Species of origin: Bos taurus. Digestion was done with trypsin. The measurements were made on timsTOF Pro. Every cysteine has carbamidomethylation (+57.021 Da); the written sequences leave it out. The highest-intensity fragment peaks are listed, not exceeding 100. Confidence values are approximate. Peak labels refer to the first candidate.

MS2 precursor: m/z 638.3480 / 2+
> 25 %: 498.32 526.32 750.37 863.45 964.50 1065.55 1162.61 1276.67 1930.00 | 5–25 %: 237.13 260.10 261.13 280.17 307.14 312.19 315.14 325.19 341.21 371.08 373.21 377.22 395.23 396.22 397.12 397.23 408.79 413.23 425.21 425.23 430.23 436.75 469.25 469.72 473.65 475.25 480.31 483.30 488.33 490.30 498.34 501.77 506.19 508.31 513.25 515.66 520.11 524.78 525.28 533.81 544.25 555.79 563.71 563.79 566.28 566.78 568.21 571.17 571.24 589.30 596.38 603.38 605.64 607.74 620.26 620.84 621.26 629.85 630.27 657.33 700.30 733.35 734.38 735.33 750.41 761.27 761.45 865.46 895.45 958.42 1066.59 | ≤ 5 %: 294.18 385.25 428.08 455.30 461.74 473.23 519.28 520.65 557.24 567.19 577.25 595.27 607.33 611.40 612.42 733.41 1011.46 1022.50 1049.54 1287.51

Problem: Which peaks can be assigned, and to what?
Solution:
y(3) +SYR	425.21
y(6) +LPD	750.37
y(7) +L	863.45
y(8) +T	964.50
y(9) +T	1065.55
y(10) +P	1162.61
b(3) +LPT	312.19
b(4) +T	413.23
b(5) +L	526.32
y(5)-NH3	620.26
y(6)-NH3	733.35
b(4)-H2O	395.23
b(5)-H2O	508.31
a(5)	498.32

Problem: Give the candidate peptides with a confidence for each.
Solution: LPTTLLPDSYR
Match confidence: 0.99

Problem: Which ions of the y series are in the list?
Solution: y3, y6, y7, y8, y9 and y10.